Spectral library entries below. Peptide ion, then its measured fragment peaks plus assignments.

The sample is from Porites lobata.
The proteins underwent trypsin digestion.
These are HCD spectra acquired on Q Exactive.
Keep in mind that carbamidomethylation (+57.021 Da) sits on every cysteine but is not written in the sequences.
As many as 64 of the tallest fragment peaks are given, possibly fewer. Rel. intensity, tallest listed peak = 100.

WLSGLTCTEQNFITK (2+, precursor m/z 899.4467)
129.1024  8.47% "y1-H2O"
130.0652  10.69%
130.0864  3.73% "y1-NH3"
136.0757  7.60%
147.1128  11.49% "y1"
159.0917  30.12% "imm. W"
170.0601  4.04%
175.1190  3.08%
178.0533  4.32%
187.0866  5.77%
187.1077  15.46%
197.1282  3.08% "int(LT-H2O)"
198.1275  3.09%
200.1435  12.45%
201.1236  4.54% "int(LS)"
210.0253  15.18%
215.1390  5.38% "int(LT)"
217.1336  10.78%
227.1544  7.43%
230.1499  4.43% "y2-H2O"
240.1341  3.19% "int(LSG-H2O)"
245.1284  19.33%
248.1605  25.42% "y2"
255.1491  32.76%
258.1449  10.57% "int(LSG)"
272.1756  65.98% "a2"
279.1703  4.56%
283.1439  5.80%
300.1706  24.84% "b2"
324.1717  3.32%
341.1818  5.07%
343.1249  5.67%
343.2342  3.91% "y3-H2O"
359.1915  4.82% "int(SGLT)"
361.2443  9.77% "y3"
370.1757  3.55%
371.2293  3.30% "int(LSGL)"
376.2232  40.15%
387.2030  9.90% "b3"
426.2132  3.17% "b4-H2O"
429.1970  6.17%
444.2239  9.99% "b4"
460.2405  3.43%
474.2514  3.07%
506.1884  4.34%
508.3137  6.80% "y4"
512.2877  5.27%
529.3135  6.79%
539.2848  8.65%
557.2926  58.06%
558.2959  100.00%
622.3575  7.34% "y5"
673.3231  3.44%
750.4167  8.46% "y6"
753.3125  6.89%
879.4561  9.39% "y7"
890.9350  3.88% "precursor-NH3^2+"
980.5040  14.93% "y8"
1140.5359  17.34% "y9"
1241.5834  30.80% "y10"
1354.6681  4.15% "y11"
1411.6873  9.97% "y12"
1480.7139  3.36% "y13-H2O"
1498.7208  30.49% "y13"
Reliability: confident, 99%

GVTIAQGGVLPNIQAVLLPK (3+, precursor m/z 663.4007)
143.1179  9.86%
147.1126  20.97% "y1"
157.0970  13.34% "b2"
159.0914  16.35%
169.1331  8.00%
173.0918  9.33%
173.1283  20.09% "int(VT-CO)"
175.1190  10.45%
178.0534  10.99%
183.1490  17.82% "int(LP-CO)"
185.1283  11.70% "int(IA)"
187.1438  15.54% "int(TI-CO)"
197.1280  8.40% "int(TI-H2O)"
199.1804  16.09% "int(LL-CO)"
201.1232  13.90% "int(VT)"
210.0252  27.49%
211.1436  13.44% "int(LP)"
212.1029  48.48% "int(PN)"
214.1185  15.85% "int(GGV)"
215.1388  28.04% "int(TI)"
226.1548  11.08% "y2-H2O"
227.1755  9.68% "int(LL)"
228.1340  12.26% "int(NI)"
240.1342  28.29% "b3-H2O"
242.1491  8.93% "int(IQ)"
243.1340  16.43%
244.1654  100.00% "y2"
251.0680  16.09%
255.1333  8.20%
258.1447  30.89% "b3"
263.1382  8.78%
284.1964  14.01% "int(AVL)"
297.1548  8.88%
325.1522  10.49%
325.1872  28.02% "int(LPN)"
327.2021  9.94% "int(GGVL)"
353.2180  15.81% "b4-H2O"
357.2492  26.33% "y3"
367.2325  8.81% "int(GVLP)"
424.2556  10.11% "b5-H2O"
442.2669  11.46% "b5"
453.2461  18.25% "int(PNIQ)"
470.3335  12.20% "y4"
525.3381  10.15%
526.2988  10.63%
546.8418  45.19% "y10^2+"
569.4017  12.43% "y5"
609.3322  9.09% "b7-H2O"
623.3499  8.67% "int(PNIQAV)"
640.4388  35.40% "y6"
736.4360  18.16%
751.4670  8.00% "y7-NH3"
765.4266  11.75% "b9-H2O"
768.4976  42.76% "y7"
783.4398  12.20% "b9"
849.5160  16.90%
878.5095  9.64% "b10-H2O"
881.5770  10.47% "y8"
896.5194  10.08% "b10"
924.4766  10.95%
995.6215  8.07% "y9"
1053.5156  9.15%
1092.6759  45.44% "y10"
1125.5657  10.11%
Reliability: confident, 99%

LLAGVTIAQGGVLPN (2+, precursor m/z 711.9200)
102.0553  1.22%
104.0532  1.69%
116.0709  1.25%
120.0809  3.98%
129.1023  1.47%
133.0608  5.57% "y1"
136.0758  2.62%
143.1179  1.58%
147.0763  1.05%
147.1129  1.28%
171.1128  2.53%
183.1494  1.48% "int(LP-CO)"
199.1802  2.54% "a2"
200.1028  1.24% "int(AQ)"
210.0248  1.28%
211.1439  1.99% "int(LP)"
212.1029  1.27% "y2-H2O"
213.0868  9.55% "y2-NH3"
214.1186  1.41% "int(GGV)"
227.1753  2.87% "b2"
228.1337  1.20% "int(AGV)"
230.1134  100.00% "y2"
242.1494  1.22% "int(LAG)"
249.1599  1.73%
284.1971  1.30%
311.1713  1.01%
313.2238  1.01%
327.2027  1.06% "int(GGVL)"
334.1756  1.42%
341.2176  2.05% "int(LAGV)"
343.1975  7.21% "y3"
424.2546  1.59% "y4-H2O"
426.3074  1.62% "a5"
438.2349  1.59%
438.2711  1.20%
442.2661  1.63% "y4"
454.3019  1.79% "b5"
526.2974  1.88%
537.3391  2.20% "b6-H2O"
551.3550  2.19%
555.3491  2.01% "b6"
650.4224  2.49% "b7-H2O"
668.4337  1.12% "b7"
675.3568  1.65%
808.4045  1.45%
963.5603  1.22% "b11-H2O"
974.5031  1.08%
981.5737  1.43% "b11"
1062.6318  1.21% "b12-H2O"
1080.6385  1.19% "b12"
Reliability: confident, 99%

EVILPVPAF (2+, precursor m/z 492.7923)
70.0659  100.00% "imm. P"
72.0815  15.99% "imm. V"
84.0449  2.12% "imm. E-H2O"
85.0113  1.87%
86.0970  76.27% "imm. L/I"
97.3937  3.87%
102.0554  3.39% "a1"
104.1074  6.49%
116.0709  2.80%
120.0810  51.46% "imm. F"
129.1025  2.25%
132.1020  3.36%
136.0757  4.79%
141.1022  30.49% "int(PA-CO)"
159.0918  2.75%
166.0863  50.59% "y1"
169.0971  74.32% "int(PA)"
169.1334  21.28% "int(PV-CO)"
183.1127  8.51%
183.1492  2.09% "int(LP-CO)"
187.1073  2.90%
197.1284  16.64% "int(PV)"
199.1802  4.67% "int(IL-CO)"
201.1233  18.48% "a2"
210.0253  1.73%
211.1079  3.76% "b2-H2O"
211.1440  7.35% "int(LP)"
213.1594  2.53% "int(VI)"
215.1391  2.86%
227.1022  1.81%
227.1751  5.11% "int(IL)"
229.1182  26.81% "b2"
229.1548  2.37%
237.1233  13.51% "y2"
243.1336  2.05%
251.0677  3.35%
276.6729  2.43%
294.1814  4.85% "int(PVP)"
296.1968  4.33%
310.2122  6.32% "int(LPV)"
324.1916  13.42% "b3-H2O"
324.2279  3.05% "int(ILP)"
326.1709  7.80%
334.1758  72.75% "y3"
342.2022  26.17% "b3"
346.0071  4.41%
356.2172  1.69%
365.2180  9.86% "int(PVPA)"
396.2488  3.72%
409.2807  2.62%
423.2963  2.61% "int(VILP)"
425.2394  5.52%
427.2920  2.27% "a4"
437.2760  7.48% "b4-H2O"
439.2544  3.75%
455.2859  10.01% "b4"
524.3438  3.44% "a5"
530.2960  2.22% "y5"
534.3289  2.31% "b5-H2O"
538.3233  3.25%
552.3389  6.88% "b5"
623.4155  1.98% "a6"
633.3979  1.86% "b6-H2O"
651.4070  7.43% "b6"
Reliability: confident, 99%